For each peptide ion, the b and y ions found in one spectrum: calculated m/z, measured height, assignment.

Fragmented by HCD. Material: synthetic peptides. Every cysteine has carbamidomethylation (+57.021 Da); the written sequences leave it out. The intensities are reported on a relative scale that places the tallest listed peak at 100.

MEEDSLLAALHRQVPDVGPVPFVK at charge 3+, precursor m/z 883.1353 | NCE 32
* 147.113/25 y1
* 246.181/20 y2
* 261.090/53 b2
* 490.302/100 y4
* 505.160/14 b4
* 719.414/16 y13++
* 743.445/21 y7
* 747.872/31 b13++
* 787.944/16 y14++
* 797.406/30 b14++
* 842.513/31 y8
* 844.486/13 y15++
* 880.004/22 y16++
* 915.523/53 y17++
* 972.065/47 y18++
* 1054.593/70 y10
* 1079.552/21 b20++
* 1129.636/18 y21++
* 1194.158/17 y22++
* 1258.679/19 y23++

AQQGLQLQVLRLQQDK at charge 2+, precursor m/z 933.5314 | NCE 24
* 147.113/10 y1
* 200.103/16 b2
* 262.140/17 y2
* 328.162/9 b3
* 390.198/56 y3
* 498.267/18 b5
* 518.257/30 y4
* 626.326/19 b6
* 631.341/19 y5
* 739.410/39 b7
* 769.954/41 y13++
* 787.442/44 y6
* 802.965/35 b14++
* 833.984/100 y14++
* 860.479/76 b15++
* 900.526/40 y7
* 966.537/35 b9
* 999.595/37 y8
* 1127.653/47 y9
* 1235.722/34 b11
* 1240.737/31 y10
* 1348.806/14 b12
* 1476.865/37 b13

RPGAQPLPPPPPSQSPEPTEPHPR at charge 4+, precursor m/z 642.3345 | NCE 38
* 175.119/9 y1
* 253.645/2 y4++
* 254.161/3 b2
* 255.643/16 b5++
* 272.172/12 y2
* 304.169/25 b6++
* 360.711/12 b7++
* 382.220/11 b4
* 409.231/12 y3
* 409.238/12 b8++
* 417.217/15 y7++
* 457.764/8 b9++
* 506.283/45 y4
* 506.290/45 b10++
* 510.278/100 b5
* 530.265/2 y9++
* 607.331/5 b6
* 616.308/3 y17+++
* 635.326/7 y5
* 720.415/55 b7
* 729.852/7 y13++
* 736.374/7 y6
* 778.379/48 y14++
* 826.905/31 y15++
* 833.426/41 y7
* 875.431/19 y16++
* 923.958/5 y17++
* 962.469/4 y8
* 1059.522/20 y9
* 1146.554/5 y10
* 1361.644/3 y12
* 1458.697/8 y13
* 1555.750/7 y14
* 1652.803/3 y15

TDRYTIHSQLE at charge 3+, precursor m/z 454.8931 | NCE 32
* 148.060/100 y1
* 217.082/2 b2
* 261.145/8 y2
* 373.183/5 b3
* 444.222/83 b7++
* 487.738/89 b8++
* 536.246/3 b4
* 551.767/97 b9++
* 608.309/11 b10++
* 637.294/13 b5
* 750.378/83 b6
* 887.437/21 b7
* 974.469/12 b8
* 1102.528/2 b9

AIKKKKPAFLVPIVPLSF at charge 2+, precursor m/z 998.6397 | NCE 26
* 253.118/4 y2
* 463.255/91 y4
* 562.324/10 y5
* 569.413/5 b5
* 612.913/15 b11++
* 661.440/4 b12++
* 697.508/7 b6
* 717.982/19 b13++
* 767.516/100 b14++
* 772.460/36 y7
* 816.042/6 b15++
* 871.529/4 y8
* 872.584/21 b16++
* 916.100/25 b17++
* 1125.751/7 b10
* 1224.819/49 b11
* 1299.771/4 y12
* 1434.956/8 b13
* 1534.024/45 b14

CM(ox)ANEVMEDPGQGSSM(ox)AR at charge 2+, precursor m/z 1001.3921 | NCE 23
* 175.119/3 y1
* 308.073/8 b2
* 379.110/3 b3
* 480.223/4 y4
* 493.153/5 b4
* 567.255/3 y5
* 622.196/16 b5
* 624.277/21 y6
* 721.264/33 b6
* 852.305/15 b7
* 906.410/100 y9
* 981.347/19 b8
* 1021.437/41 y10
* 1096.374/54 b9
* 1150.479/23 y11
* 1281.520/40 y12
* 1378.507/5 b12
* 1380.588/12 y13

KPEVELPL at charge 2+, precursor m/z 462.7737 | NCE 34
* 132.102/9 y1
* 226.155/6 b2
* 229.155/100 y2
* 292.158/1 b5++
* 342.239/1 y3
* 348.700/1 b6++
* 355.198/3 b3
* 397.226/1 b7++
* 454.266/4 b4
* 583.309/13 b5
* 696.393/46 b6

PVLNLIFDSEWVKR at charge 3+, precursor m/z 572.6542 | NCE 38
* 175.119/49 y1
* 197.128/62 b2
* 294.684/4 y4++
* 303.214/17 y2
* 310.213/21 b3
* 402.282/21 y3
* 402.722/11 y6++
* 424.255/55 b4
* 460.235/4 y7++
* 533.769/14 y8++
* 537.340/52 b5
* 588.362/46 y4
* 650.424/6 b6
* 717.404/16 y5
* 804.436/55 y6
* 919.463/60 y7
* 1066.532/100 y8
* 1179.616/32 y9
* 1292.700/5 y10

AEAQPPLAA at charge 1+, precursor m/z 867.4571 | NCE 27
* 201.087/2 b2
* 272.124/1 b3
* 371.229/3 y4
* 400.183/2 b4
* 468.282/100 y5
* 497.235/3 b5
* 594.288/1 b6
* 596.340/1 y6
* 667.377/1 y7
* 707.372/4 b7
* 778.409/7 b8

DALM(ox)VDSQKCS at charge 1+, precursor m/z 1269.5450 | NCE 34
* 187.071/14 b2
* 266.081/20 y2
* 300.155/78 b3
* 394.175/72 y3
* 447.191/100 b4
* 522.234/18 y4
* 546.259/30 b5
* 609.266/56 y5
* 661.286/21 b6
* 724.293/42 y6
* 748.318/10 b7
* 823.361/20 y7
* 876.377/5 b8
* 970.397/8 y8
* 1083.481/5 y9
* 1164.502/12 b10